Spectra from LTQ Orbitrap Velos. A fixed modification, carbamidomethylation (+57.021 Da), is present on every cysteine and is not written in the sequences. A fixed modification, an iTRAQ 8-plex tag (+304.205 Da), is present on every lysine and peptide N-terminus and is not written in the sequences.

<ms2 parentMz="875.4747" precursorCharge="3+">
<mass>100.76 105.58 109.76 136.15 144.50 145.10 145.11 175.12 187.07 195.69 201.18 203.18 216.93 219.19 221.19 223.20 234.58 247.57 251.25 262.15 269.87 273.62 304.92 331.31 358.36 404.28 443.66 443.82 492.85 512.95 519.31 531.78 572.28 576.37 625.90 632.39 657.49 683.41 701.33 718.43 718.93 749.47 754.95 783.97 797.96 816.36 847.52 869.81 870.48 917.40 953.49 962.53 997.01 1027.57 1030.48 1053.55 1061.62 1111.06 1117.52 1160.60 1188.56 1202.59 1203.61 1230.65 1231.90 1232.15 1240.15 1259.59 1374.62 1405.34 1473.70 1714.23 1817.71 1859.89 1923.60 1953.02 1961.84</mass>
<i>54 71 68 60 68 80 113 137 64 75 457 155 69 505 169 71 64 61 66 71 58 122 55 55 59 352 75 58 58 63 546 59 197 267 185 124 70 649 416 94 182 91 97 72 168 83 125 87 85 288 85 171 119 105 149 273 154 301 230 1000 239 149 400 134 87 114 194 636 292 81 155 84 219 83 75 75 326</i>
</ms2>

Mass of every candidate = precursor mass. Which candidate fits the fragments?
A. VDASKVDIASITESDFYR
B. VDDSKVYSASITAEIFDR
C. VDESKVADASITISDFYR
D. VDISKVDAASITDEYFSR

Choice D, VDISKVDAASITDEYFSR. Matched b and y fragment ions: 12 for A, 5 for B, 5 for C and 25 for D.

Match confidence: very strong
Interpreted peaks: 175.12 (y1); 187.07 (internal-DA); 262.15 (y2); 404.28 (b1); 519.31 (b2); 572.28 (y4); 576.37 (b5++); 625.90 (b6++); 632.39 (b3); 683.41 (b7++); 701.33 (y5); 718.43 (internal-KVDA); 718.93 (b8++); 797.96 (b10++); 816.36 (y6); 869.81 (precursor-NH3+++); 917.40 (y7); 953.49 (y14++); 962.53 (b13++); 997.01 (y15++); 1030.48 (y8); 1053.55 (y16++); 1111.06 (y17++); 1117.52 (y9); 1188.56 (y10); 1259.59 (y11); 1374.62 (y12); 1473.70 (y13)